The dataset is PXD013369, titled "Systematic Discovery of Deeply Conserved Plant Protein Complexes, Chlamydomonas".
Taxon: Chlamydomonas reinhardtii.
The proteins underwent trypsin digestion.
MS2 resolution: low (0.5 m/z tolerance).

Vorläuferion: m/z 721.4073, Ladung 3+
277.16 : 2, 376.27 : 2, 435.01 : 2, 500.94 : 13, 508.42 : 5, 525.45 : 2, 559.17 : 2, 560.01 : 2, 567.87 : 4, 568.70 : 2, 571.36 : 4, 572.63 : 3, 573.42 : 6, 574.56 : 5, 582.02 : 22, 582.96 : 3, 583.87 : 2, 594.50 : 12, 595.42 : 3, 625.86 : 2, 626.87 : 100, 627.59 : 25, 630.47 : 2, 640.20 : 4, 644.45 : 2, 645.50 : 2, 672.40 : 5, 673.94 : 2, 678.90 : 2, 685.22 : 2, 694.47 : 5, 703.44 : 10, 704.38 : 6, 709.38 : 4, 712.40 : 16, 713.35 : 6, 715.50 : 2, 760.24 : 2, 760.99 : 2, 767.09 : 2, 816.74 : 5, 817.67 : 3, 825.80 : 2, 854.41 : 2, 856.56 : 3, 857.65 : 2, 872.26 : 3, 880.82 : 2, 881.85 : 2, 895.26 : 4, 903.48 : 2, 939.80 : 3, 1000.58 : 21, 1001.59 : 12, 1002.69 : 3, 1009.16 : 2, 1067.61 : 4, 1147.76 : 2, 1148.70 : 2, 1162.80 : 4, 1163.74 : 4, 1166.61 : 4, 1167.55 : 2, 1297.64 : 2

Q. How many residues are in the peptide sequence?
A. 18 residues.

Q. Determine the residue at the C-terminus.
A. Lysine (K).

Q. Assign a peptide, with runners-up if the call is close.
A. RKQQTLLFFPSTALQQQK
Est. probability: 0.99
Lower-ranked matches: none close

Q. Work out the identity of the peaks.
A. {"644.45": "y5", "903.48": "y8", "1000.58": "y9", "500.94": "y9++", "1147.76": "y10", "760.99": "y13++", "939.80": "y16++", "508.42": "b8++", "1162.80": "b9", "582.02": "b9++", "760.24": "b13++", "880.82": "b15++", "627.59": "y5-NH3", "1001.59": "y9 M+1", "1148.70": "y10 M+1", "1163.74": "b9 M+1"}

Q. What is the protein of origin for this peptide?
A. Uncharacterized protein (CHLRE_17g712300v5, A0A2K3CPR2), residues 142 to 159.

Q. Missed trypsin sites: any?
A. Uncut after R1 and K2; total 2.

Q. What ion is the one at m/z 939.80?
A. m/z 939.80 corresponds to y16++, i.e. the last 16 residues (QQTLLFFPSTALQQQK), charge 2+.